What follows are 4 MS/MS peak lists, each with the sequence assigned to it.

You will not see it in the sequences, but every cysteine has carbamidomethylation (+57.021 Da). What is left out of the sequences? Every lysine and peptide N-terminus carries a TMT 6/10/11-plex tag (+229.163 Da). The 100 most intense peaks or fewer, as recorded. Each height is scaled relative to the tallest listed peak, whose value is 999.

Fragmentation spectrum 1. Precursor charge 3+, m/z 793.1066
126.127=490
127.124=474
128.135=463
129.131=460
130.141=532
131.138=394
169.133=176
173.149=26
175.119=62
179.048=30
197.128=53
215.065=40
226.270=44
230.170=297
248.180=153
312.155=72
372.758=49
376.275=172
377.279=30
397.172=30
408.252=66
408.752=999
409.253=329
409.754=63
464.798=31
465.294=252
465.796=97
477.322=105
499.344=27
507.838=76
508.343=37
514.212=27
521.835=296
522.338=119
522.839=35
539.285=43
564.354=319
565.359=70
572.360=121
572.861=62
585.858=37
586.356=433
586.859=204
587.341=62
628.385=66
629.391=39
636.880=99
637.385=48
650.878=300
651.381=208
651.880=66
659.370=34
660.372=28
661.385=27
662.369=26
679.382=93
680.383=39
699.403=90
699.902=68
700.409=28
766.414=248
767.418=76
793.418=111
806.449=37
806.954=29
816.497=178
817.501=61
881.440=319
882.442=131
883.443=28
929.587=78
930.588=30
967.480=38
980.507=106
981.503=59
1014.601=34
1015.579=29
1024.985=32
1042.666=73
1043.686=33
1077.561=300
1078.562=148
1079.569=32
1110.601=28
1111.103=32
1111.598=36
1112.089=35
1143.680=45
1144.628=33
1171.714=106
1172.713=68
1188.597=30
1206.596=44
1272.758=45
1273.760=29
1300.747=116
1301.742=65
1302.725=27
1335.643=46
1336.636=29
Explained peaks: 376.275 [y1 +K], 477.322 [y2 +T], 564.354 [y3 +S], 679.382 [y4 +D], 766.414 [y5 +S], 881.440 [y6 +D], 980.507 [y7 +V], 1077.561 [y8 +P], 539.285 [y8^2], 1206.596 [y9 +E], 1335.643 [y10 +E], 816.497 [b3 +KND], 408.752 [b3^2], 929.587 [b4 +I], 465.294 [b4^2], 1042.666 [b5 +L], 521.835 [b5^2], 1171.714 [b6 +E], 586.356 [b6^2], 1300.747 [b7 +E], 650.878 [b7^2], 699.403 [b8^2 +P], 806.449 [b10^2 +VD], 1188.597 [y9-H2O], 1272.758 [a7], 169.133 [int PV-CO], 197.128 [int PV], 312.155 [int PVD], 514.212 [int PVDSD], 230.170 [cleaved tag], 126.127 [reporter ion], 127.124 [reporter ion], 128.135 [reporter ion], 129.131 [reporter ion], 130.141 [reporter ion], 131.138 [reporter ion], 377.279 [y1 iso1], 409.253 [b3^2 iso1], 409.754 [b3^2 iso2], 465.796 [b4^2 iso1], 522.338 [b5^2 iso1], 522.839 [b5^2 iso2], 565.359 [y3 iso1], 586.859 [b6^2 iso1], 651.381 [b7^2 iso1], 651.880 [b7^2 iso2], 680.383 [y4 iso1], 699.902 [b8^2 iso1], 700.409 [b8^2 iso2], 767.418 [y5 iso1], 806.954 [b10^2 iso1], 817.501 [b3 iso1], 882.442 [y6 iso1], 883.443 [y6 iso2], 930.588 [b4 iso1], 981.503 [y7 iso1], 1078.562 [y8 iso1], 1079.569 [y8 iso2], 1172.713 [b6 iso1], 1273.760 [a7 iso1], 1301.742 [b7 iso1], 1336.636 [y10 iso1]
Top candidate: KNDILEEPVDSDSTK
Reliability: 99%
Precursor mass error: -0.5 ppm; Matched intensity: 85%; Protein match: Zinc finger protein 644 (ZNF644, Q9H582); Residues the ladder does not order: K1-D3

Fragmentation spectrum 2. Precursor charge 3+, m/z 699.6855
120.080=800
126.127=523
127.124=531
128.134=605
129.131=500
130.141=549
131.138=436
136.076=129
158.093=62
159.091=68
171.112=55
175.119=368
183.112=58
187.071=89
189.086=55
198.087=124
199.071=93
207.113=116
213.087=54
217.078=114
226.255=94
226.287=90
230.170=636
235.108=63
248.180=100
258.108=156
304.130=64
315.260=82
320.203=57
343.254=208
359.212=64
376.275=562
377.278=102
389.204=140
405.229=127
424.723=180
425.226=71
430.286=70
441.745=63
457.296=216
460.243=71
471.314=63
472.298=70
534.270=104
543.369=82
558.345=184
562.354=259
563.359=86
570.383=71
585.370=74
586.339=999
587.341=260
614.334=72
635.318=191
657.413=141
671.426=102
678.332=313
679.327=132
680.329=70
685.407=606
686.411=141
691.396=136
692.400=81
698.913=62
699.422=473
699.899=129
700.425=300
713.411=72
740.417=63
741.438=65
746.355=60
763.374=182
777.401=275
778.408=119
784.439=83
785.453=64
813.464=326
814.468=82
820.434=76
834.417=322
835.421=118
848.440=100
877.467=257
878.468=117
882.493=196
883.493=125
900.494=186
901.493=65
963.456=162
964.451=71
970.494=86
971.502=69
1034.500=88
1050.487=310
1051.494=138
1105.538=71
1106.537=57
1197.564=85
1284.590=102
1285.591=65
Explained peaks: 175.119 [y1 +R], 405.229 [y3 +MV], 534.270 [y4 +E], 635.318 [y5 +T], 763.374 [y6 +Q], 834.417 [y7 +A], 963.456 [y8 +E], 1050.487 [y9 +S], 1197.564 [y10 +F], 1284.590 [y11 +S], 343.254 [b1 +L], 457.296 [b2 +N], 586.339 [b3 +E], 685.407 [b4 +V], 813.464 [b5 +Q], 900.494 [b6 +S], 158.093 [y1-NH3], 746.355 [y6-NH3], 882.493 [b6-H2O], 315.260 [a1], 558.345 [a3], 657.413 [a4], 207.113 [int SF-CO], 235.108 [int SF], 120.080 [imm F], 230.170 [cleaved tag], 126.127 [reporter ion], 127.124 [reporter ion], 128.134 [reporter ion], 129.131 [reporter ion], 130.141 [reporter ion], 131.138 [reporter ion], 587.341 [b3 iso1], 686.411 [b4 iso1], 814.468 [b5 iso1], 835.421 [y7 iso1], 883.493 [b6-H2O iso1], 901.493 [b6 iso1], 964.451 [y8 iso1], 1051.494 [y9 iso1], 1285.591 [y11 iso1]
Top candidate: LNEVQSFSEAQTEMVR
Reliability: 99%
Precursor mass error: -3.1 ppm; Matched intensity: 61%; Protein match: Endosome-associated-trafficking regulator 1 (ENTR1, Q96C92); Residues the ladder does not order: M14-V15

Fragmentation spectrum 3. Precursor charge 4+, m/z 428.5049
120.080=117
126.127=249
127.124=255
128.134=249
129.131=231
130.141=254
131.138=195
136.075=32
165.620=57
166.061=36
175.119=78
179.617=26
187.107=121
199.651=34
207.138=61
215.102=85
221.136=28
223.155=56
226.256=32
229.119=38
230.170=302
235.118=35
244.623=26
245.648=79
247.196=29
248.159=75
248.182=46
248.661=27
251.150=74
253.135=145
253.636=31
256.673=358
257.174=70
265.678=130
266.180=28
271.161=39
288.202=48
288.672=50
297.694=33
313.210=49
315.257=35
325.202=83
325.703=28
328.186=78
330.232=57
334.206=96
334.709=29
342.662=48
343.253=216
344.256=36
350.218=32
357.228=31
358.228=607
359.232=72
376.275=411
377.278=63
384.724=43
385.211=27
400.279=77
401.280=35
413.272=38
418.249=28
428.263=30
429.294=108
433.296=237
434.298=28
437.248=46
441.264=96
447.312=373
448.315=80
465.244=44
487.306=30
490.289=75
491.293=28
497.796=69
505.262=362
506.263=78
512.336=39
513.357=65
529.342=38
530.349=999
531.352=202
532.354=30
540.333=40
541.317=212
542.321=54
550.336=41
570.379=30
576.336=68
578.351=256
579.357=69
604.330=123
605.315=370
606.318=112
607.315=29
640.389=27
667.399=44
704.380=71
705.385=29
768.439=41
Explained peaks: 376.275 [y1 +K], 433.296 [y2 +G], 530.349 [y3 +P], 265.678 [y3^2], 334.206 [y4^2 +H], 497.796 [y7^2 +DVL], 358.228 [b1 +Q], 505.262 [b2 +M[Oxidation]], 604.330 [b3 +V], 512.336 [y3-H2O], 441.264 [b2-CH4SO], 540.333 [b3-CH4SO], 768.439 [b5-CH4SO], 330.232 [a1], 576.336 [a3], 328.186 [int VID], 350.218 [int VLH], 465.244 [int DVLH], 230.170 [cleaved tag], 126.127 [reporter ion], 127.124 [reporter ion], 128.134 [reporter ion], 129.131 [reporter ion], 130.141 [reporter ion], 131.138 [reporter ion], 266.180 [y3^2 iso1], 334.709 [y4^2 iso1], 359.232 [b1 iso1], 377.278 [y1 iso1], 434.298 [y2 iso1], 506.263 [b2 iso1], 531.352 [y3 iso1], 532.354 [y3 iso2]
Top candidate: QM[Oxidation]VIDVLHPGK
Reliability: 99%
Precursor mass error: +0.1 ppm; Matched intensity: 54%; Protein match: Small ribosomal subunit protein eS24 (RPS24, P62847); Residues the ladder does not order: D5-L7

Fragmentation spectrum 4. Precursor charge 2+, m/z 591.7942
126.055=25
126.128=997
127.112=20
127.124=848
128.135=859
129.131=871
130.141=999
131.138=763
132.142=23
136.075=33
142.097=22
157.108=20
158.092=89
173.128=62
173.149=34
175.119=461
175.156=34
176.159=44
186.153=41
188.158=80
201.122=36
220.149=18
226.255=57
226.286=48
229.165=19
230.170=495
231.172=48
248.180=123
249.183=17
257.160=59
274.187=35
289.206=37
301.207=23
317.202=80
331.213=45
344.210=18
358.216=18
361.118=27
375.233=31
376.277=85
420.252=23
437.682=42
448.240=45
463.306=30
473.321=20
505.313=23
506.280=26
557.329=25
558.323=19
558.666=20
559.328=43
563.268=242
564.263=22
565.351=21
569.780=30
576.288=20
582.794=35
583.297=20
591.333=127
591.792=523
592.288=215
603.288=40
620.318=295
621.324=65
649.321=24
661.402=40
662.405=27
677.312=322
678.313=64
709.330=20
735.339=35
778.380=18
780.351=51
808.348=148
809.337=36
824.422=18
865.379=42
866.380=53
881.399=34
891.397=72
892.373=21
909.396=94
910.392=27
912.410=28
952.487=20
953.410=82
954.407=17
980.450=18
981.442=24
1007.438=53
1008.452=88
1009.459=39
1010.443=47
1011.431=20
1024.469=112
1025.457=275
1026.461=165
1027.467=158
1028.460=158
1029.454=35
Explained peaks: 175.119 [y1 +R], 274.187 [y2 +V], 375.233 [y3 +T], 506.280 [y4 +M], 620.318 [y5 +N], 735.339 [y6 +D], 866.380 [y7 +M], 317.202 [b1 +S], 448.240 [b2 +M], 563.268 [b3 +D], 677.312 [b4 +N], 808.348 [b5 +M], 909.396 [b6 +T], 1008.452 [b7 +V], 157.108 [y1-H2O], 158.092 [y1-NH3], 257.160 [y2-NH3], 603.288 [y5-NH3], 891.397 [b6-H2O], 892.373 [b6-NH3], 289.206 [a1], 420.252 [a2], 780.351 [a5], 881.399 [a6], 582.794 [precursor-H2O^2], 591.792 [precursor^2], 173.128 [int TV-CO], 201.122 [int TV], 361.118 [int MDN], 230.170 [cleaved tag], 126.128 [reporter ion], 127.124 [reporter ion], 128.135 [reporter ion], 129.131 [reporter ion], 130.141 [reporter ion], 131.138 [reporter ion], 132.142 [reporter ion iso1], 231.172 [cleaved tag iso1], 583.297 [precursor-H2O^2 iso1], 592.288 [precursor^2 iso1], 621.324 [y5 iso1], 678.313 [b4 iso1], 910.392 [b6 iso1], 1009.459 [b7 iso1]
Top candidate: SMDNMTVR
Reliability: 99%
Precursor mass error: +0.2 ppm; Matched intensity: 78%; Protein match: Adrenodoxin, mitochondrial (FDX1, P10109); Residues the ladder does not order: none

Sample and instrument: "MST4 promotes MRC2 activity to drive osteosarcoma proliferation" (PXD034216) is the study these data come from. The origin of the sample is Homo sapiens. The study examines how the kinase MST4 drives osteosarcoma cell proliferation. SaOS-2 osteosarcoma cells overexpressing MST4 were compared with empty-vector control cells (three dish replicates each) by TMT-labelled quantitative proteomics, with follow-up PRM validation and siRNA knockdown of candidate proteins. Sample details: strain: SaOS-2; material: osteosarcoma cells; tmt mix: MST4 overexpression and empty vector control, three replicates each. Digested with trypsin. The spectra come from Orbitrap Fusion, and fragmentation was by HCD.